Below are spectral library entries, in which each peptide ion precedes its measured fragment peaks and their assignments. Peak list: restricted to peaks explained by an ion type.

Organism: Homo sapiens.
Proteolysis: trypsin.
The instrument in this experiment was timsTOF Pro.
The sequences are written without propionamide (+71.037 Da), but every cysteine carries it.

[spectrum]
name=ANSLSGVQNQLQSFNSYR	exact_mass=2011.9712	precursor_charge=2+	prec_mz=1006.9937
1) ion 273.123: 221 "b3"
2) ion 338.183: 308 "y2"
3) ion 425.215: 375 "y3"
4) ion 455.224: 206 "b5-H2O"
5) ion 473.233: 207 "b5"
6) ion 513.231: 199 "b6-NH3"
7) ion 522.228: 174 "y4-NH3"
8) ion 539.260: 639 "y4"
9) ion 611.315: 466 "b7-H2O"
10) ion 612.305: 524 "b7-NH3"
11) ion 629.324: 490 "b7"
12) ion 686.325: 601 "y5"
13) ion 757.380: 398 "b8"
14) ion 773.357: 928 "y6"
15) ion 805.887: 108 "y14-NH3^2+"
16) ion 870.932: 192 "y15^2+"
17) ion 901.416: 848 "y7"
18) ion 914.454: 175 "y16^2+"
19) ion 982.473: 152 "b10-NH3"
20) ion 997.993: 529 "precursor-H2O^2+"
21) ion 998.480: 1000 "precursor-NH3^2+"
22) ion 1014.501: 490 "y8"
23) ion 1112.568: 126 "b11"
24) ion 1256.593: 109 "y10"
25) ion 1310.646: 131 "b13-NH3"
26) ion 1367.632: 236 "y11-NH3"
27) ion 1384.661: 354 "y11"
28) ion 1540.750: 201 "y13"
29) ion 1627.762: 113 "y14"
Posterior probability: 99%